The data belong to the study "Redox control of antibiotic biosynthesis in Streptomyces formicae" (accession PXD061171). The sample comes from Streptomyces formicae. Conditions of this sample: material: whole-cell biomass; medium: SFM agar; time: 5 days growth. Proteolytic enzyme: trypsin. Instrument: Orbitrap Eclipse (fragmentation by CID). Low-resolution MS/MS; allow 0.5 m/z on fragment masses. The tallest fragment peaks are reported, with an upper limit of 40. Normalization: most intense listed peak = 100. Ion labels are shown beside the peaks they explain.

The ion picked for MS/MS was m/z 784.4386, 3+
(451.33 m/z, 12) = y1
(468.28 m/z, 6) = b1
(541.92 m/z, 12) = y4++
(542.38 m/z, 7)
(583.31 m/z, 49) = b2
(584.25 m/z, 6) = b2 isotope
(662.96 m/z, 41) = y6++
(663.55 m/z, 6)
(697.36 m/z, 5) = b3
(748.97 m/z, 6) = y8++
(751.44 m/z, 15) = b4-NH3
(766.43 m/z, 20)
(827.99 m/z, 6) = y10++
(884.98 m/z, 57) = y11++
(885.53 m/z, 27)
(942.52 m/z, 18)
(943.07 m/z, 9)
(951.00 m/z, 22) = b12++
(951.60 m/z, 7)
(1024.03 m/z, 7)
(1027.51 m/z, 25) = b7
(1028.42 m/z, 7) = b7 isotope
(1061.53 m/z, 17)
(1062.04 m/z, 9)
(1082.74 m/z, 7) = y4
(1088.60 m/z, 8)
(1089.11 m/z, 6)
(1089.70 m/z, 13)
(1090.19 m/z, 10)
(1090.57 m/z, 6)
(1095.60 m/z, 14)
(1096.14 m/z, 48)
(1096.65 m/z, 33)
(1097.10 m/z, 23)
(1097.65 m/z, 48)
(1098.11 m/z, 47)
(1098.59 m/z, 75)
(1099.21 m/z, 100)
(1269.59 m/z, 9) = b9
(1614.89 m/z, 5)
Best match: [TMTpro]-YN[Deamidated]NASGDIEAQK[TMTpro]K[TMTpro] - strong, 85%; alternatively [TMTpro]-YNN[Deamidated]ASGDIEAQK[TMTpro]K[TMTpro] - very weak, 10%
Positional isomers that this scan does not fully resolve.
PTMs: a TMTpro tag on the N-terminus, deamidation on N2, a TMTpro tag on K12 and a TMTpro tag on K13
Formula: C84[13C]21H170N20[15N]6O33
Theoretical neutral mass: 2350.2950 Da
Precursor error: -0.4 ppm
Intensity explained: 34%
Backbone bonds with an ion: 7 of 12
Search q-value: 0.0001
Source protein: L-arabinose-binding periplasmic protein AraF (KY5_6183, A0A291QHL6)
Protein's organism: Streptomyces formicae
Observed mass: 2350.294 Da